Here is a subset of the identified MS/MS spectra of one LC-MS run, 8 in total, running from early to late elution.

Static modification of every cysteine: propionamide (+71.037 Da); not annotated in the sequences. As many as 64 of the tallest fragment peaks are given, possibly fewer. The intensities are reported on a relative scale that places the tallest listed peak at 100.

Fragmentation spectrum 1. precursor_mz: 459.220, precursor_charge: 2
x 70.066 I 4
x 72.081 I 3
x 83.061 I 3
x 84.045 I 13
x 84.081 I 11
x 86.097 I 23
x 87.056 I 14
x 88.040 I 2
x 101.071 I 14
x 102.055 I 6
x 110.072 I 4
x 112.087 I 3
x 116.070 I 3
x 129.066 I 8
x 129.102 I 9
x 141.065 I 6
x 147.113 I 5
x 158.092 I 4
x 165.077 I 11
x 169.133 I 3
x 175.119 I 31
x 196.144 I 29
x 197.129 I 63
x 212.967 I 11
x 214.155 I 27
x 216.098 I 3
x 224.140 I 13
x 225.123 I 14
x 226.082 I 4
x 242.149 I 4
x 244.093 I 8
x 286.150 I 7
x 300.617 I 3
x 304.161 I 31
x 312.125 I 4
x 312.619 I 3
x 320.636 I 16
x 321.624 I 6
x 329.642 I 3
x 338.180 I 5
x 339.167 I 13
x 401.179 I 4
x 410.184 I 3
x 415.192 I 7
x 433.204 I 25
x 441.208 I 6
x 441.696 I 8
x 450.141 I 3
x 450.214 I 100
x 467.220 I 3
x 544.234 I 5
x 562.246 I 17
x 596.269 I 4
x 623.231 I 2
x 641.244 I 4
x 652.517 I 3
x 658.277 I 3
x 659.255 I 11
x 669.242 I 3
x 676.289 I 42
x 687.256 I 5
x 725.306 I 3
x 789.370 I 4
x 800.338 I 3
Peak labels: [(175.119, "y1"), (304.161, "y2"), (433.204, "y3"), (562.246, "y4"), (676.289, "y5"), (789.370, "y6"), (242.149, "b2"), (158.092, "y1-NH3"), (286.150, "y2-H2O"), (415.192, "y3-H2O"), (544.234, "y4-H2O"), (658.277, "y5-H2O"), (329.642, "y5-H2O(2+)"), (224.140, "b2-H2O"), (225.123, "b2-NH3"), (338.180, "b3-H2O"), (339.167, "b3-NH3"), (467.220, "b4-H2O"), (596.269, "b5-H2O"), (725.306, "b6-H2O"), (101.071, "a1"), (214.155, "a2"), (450.214, "p-H2O(2+)"), (216.098, "int. NE-CO"), (226.082, "int. NE-H2O"), (244.093, "int. NE"), (84.045, "Imm-E-H2O"), (86.097, "Imm-L/I"), (87.056, "Imm-N"), (102.055, "Imm-E"), (112.087, "Imm-R-NH3")]
Proposed peptide: QLNEEER
Certainty: secure
Cleavages seen: 6 of 6
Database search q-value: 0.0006
Neutral mass: 916.425 Da

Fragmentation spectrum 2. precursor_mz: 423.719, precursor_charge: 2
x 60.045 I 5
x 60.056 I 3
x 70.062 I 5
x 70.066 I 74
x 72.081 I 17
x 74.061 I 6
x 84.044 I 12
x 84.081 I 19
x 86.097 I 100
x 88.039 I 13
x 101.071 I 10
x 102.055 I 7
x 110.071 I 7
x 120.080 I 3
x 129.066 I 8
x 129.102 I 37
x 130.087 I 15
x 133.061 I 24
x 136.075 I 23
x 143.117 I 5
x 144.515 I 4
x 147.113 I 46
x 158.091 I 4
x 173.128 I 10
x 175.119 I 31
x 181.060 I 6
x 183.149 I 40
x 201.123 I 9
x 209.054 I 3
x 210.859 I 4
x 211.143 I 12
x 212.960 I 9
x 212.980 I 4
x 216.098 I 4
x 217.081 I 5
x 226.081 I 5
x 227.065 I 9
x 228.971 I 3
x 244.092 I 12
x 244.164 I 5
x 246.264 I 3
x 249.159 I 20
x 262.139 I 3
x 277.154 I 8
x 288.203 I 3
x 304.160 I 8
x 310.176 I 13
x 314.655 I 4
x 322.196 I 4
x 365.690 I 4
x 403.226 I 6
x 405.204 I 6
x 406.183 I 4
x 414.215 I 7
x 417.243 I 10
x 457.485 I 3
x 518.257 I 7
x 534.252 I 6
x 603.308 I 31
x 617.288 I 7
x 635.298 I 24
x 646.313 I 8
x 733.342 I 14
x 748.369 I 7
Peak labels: [(175.119, "y1"), (304.160, "y2"), (403.226, "y3"), (518.257, "y4"), (646.313, "y5"), (733.342, "y6"), (201.123, "b2"), (158.091, "y1-NH3"), (314.655, "y5-H2O(2+)"), (173.128, "a2"), (60.045, "Imm-S"), (72.081, "Imm-V"), (84.044, "Imm-E-H2O"), (86.097, "Imm-L/I"), (88.039, "Imm-D"), (101.071, "Imm-Q"), (102.055, "Imm-E")]
Proposed peptide: ISQDVER
Certainty: probable
Cleavages seen: 6 of 6
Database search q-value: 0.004
Neutral mass: 845.423 Da

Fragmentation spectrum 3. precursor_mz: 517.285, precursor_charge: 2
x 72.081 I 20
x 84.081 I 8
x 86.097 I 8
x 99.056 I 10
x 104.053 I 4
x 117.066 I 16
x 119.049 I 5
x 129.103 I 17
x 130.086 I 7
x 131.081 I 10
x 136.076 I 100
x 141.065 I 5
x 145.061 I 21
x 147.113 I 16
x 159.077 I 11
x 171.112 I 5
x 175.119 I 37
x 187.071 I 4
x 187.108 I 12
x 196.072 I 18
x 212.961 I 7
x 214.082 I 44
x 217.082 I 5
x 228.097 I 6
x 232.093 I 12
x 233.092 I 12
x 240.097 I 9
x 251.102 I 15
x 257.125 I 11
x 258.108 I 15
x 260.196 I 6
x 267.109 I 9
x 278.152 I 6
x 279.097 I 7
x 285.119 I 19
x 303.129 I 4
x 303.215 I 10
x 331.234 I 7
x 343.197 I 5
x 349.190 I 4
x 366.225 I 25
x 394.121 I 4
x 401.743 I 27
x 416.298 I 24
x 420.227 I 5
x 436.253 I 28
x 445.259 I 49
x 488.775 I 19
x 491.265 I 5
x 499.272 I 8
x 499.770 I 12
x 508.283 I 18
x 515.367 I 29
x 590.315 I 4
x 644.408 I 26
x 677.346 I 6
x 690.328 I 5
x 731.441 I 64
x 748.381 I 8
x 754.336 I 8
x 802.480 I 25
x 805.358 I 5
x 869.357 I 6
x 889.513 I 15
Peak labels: [(175.119, "y1"), (303.215, "y2"), (416.298, "y3"), (515.367, "y4"), (644.408, "y5"), (731.441, "y6"), (366.225, "y6(2+)"), (802.480, "y7"), (401.743, "y7(2+)"), (889.513, "y8"), (445.259, "y8(2+)"), (488.775, "y9(2+)"), (145.061, "b2"), (232.093, "b3"), (303.129, "b4"), (436.253, "y8-H2O(2+)"), (214.082, "b3-H2O"), (285.119, "b4-H2O"), (117.066, "a2"), (508.283, "p-H2O(2+)"), (131.081, "int. SA-CO"), (141.065, "int. SA-H2O"), (159.077, "int. SA"), (217.082, "int. SE"), (72.081, "Imm-V"), (84.081, "Imm-K-NH3"), (86.097, "Imm-L/I")]
Proposed peptide: GSSASEVLKR
Certainty: secure
Cleavages seen: 9 of 9
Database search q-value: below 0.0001
Neutral mass: 1032.555 Da

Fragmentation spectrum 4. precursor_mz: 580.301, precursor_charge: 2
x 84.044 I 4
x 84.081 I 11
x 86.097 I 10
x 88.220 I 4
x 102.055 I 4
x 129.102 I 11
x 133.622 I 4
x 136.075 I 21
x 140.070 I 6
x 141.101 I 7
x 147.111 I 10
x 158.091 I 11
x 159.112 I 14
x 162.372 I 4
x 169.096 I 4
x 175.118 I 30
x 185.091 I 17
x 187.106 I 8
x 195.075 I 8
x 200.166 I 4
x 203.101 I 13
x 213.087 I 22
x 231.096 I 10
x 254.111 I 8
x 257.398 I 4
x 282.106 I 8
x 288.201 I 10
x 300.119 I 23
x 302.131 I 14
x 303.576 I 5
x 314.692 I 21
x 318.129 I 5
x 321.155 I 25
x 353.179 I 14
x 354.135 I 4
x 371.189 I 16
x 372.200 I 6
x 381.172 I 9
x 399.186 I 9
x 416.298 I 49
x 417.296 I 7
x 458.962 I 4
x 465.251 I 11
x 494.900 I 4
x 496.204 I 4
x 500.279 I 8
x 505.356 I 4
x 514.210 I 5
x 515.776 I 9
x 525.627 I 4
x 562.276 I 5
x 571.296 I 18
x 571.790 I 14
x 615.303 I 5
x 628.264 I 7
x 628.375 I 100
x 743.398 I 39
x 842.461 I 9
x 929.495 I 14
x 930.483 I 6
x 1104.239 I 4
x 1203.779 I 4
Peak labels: [(147.111, "y1"), (416.298, "y3"), (628.375, "y5"), (314.692, "y5(2+)"), (743.398, "y6"), (372.200, "y6(2+)"), (842.461, "y7"), (929.495, "y8"), (465.251, "y8(2+)"), (515.776, "y9(2+)"), (231.096, "b2"), (318.129, "b3"), (129.102, "y1-H2O"), (213.087, "b2-H2O"), (300.119, "b3-H2O"), (399.186, "b4-H2O"), (514.210, "b5-H2O"), (102.055, "a1"), (203.101, "a2"), (571.296, "p-H2O(2+)"), (571.790, "p-NH3(2+)"), (159.112, "int. SV-CO"), (169.096, "int. SV-H2O"), (187.106, "int. SV"), (302.131, "int. SVD"), (84.044, "Imm-E-H2O"), (84.081, "Imm-K-NH3"), (86.097, "Imm-L/I")]
Proposed peptide: ETSVDPDLRK
Certainty: secure
Cleavages seen: 7 of 9
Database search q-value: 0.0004
Neutral mass: 1158.587 Da

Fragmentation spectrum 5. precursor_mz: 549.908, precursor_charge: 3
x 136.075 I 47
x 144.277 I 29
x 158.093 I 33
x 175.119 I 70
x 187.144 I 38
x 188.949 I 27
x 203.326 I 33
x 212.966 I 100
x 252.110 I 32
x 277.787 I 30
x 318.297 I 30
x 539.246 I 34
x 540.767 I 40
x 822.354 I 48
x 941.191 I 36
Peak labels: [(175.119, "y1"), (822.354, "y6"), (252.110, "b2"), (539.246, "b4"), (158.093, "y1-NH3")]
Proposed peptide: HNLCGETEEEM(ox)IR
Certainty: probable
Cleavages seen: 4 of 12
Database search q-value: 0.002
Neutral mass: 1646.702 Da

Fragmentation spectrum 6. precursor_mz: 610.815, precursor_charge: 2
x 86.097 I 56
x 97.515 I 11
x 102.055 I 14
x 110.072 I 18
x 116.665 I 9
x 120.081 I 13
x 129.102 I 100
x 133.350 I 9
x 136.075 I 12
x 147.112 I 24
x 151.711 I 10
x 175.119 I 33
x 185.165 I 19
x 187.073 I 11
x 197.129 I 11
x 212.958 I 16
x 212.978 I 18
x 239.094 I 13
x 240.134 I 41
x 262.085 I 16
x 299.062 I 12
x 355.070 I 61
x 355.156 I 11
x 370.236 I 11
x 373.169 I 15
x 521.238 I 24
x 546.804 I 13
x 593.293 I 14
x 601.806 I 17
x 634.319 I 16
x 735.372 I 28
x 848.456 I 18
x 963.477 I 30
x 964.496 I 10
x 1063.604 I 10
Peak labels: [(147.112, "y1"), (521.238, "y4"), (634.319, "y5"), (735.372, "y6"), (848.456, "y7"), (963.477, "y8"), (373.169, "b3"), (129.102, "y1-H2O"), (240.134, "b2-H2O"), (355.156, "b3-H2O"), (102.055, "a1"), (601.806, "p-H2O(2+)"), (86.097, "Imm-L/I")]
Proposed peptide: EKDLTLMQDK
Certainty: secure
Cleavages seen: 6 of 9
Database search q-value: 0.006
Neutral mass: 1219.615 Da

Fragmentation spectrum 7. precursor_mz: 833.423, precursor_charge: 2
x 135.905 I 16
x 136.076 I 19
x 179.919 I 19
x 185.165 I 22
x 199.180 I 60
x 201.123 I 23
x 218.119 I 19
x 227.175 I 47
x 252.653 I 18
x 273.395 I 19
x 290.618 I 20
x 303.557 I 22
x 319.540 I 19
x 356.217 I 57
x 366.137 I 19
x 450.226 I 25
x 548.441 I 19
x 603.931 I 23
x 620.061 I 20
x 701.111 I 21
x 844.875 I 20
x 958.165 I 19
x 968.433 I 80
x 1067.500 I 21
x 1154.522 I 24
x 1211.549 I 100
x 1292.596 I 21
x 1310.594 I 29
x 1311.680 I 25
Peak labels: [(968.433, "y8"), (1067.500, "y9"), (1154.522, "y10"), (1211.549, "y11"), (227.175, "b2"), (356.217, "b3"), (1292.596, "y12-H2O"), (199.180, "a2"), (201.123, "int. VT"), (136.076, "Imm-Y")]
Proposed peptide: LLEVGSVTYEEEAAR
Certainty: probable
Cleavages seen: 6 of 14
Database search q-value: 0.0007
Neutral mass: 1664.831 Da

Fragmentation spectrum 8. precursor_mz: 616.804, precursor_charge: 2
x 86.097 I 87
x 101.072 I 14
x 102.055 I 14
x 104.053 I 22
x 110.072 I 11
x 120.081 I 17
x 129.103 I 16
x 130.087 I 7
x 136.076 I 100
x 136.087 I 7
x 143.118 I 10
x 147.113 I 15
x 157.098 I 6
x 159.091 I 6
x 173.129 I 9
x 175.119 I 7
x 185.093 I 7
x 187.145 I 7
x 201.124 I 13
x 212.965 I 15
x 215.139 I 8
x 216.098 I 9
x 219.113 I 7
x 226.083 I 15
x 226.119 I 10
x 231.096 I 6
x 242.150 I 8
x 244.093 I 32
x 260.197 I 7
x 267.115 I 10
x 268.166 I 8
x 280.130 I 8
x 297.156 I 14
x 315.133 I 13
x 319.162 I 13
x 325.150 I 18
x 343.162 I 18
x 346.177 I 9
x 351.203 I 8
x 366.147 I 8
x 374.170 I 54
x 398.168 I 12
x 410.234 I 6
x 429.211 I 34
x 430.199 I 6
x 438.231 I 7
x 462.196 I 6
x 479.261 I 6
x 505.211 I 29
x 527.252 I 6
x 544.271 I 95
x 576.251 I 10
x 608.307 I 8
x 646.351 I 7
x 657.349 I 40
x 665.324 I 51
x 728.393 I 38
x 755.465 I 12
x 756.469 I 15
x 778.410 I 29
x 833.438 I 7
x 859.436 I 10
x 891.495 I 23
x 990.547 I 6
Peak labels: [(147.113, "y1"), (319.162, "y3"), (544.271, "y5"), (657.349, "y6"), (728.393, "y7"), (859.436, "y8"), (374.170, "b3"), (505.211, "b4"), (576.251, "b5"), (129.103, "y1-H2O"), (130.087, "y1-NH3"), (429.211, "y4-H2O"), (430.199, "y4-NH3"), (527.252, "y5-NH3"), (346.177, "a3"), (226.119, "int. PQ"), (366.147, "int. YMA"), (398.168, "int. PQGD"), (86.097, "Imm-L/I"), (101.072, "Imm-Q"), (104.053, "Imm-M"), (136.076, "Imm-Y")]
Proposed peptide: (pyro)-QVYMALPQGDK
Certainty: secure
Cleavages seen: 6 of 10
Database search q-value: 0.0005
Neutral mass: 1231.593 Da
Further peaks fit a co-eluting peptide: ENVLIGEGAGFK [z=2] - b2 244.093, b3 343.162, y3 351.203, y5 479.261, y6 608.307, y7 665.324, y8 778.410, y9 891.495

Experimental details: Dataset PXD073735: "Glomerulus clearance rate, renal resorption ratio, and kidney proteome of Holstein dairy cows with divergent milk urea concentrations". The sample derives from Bos taurus. Cleaved with trypsin. Instrument for these spectra: Q Exactive HF.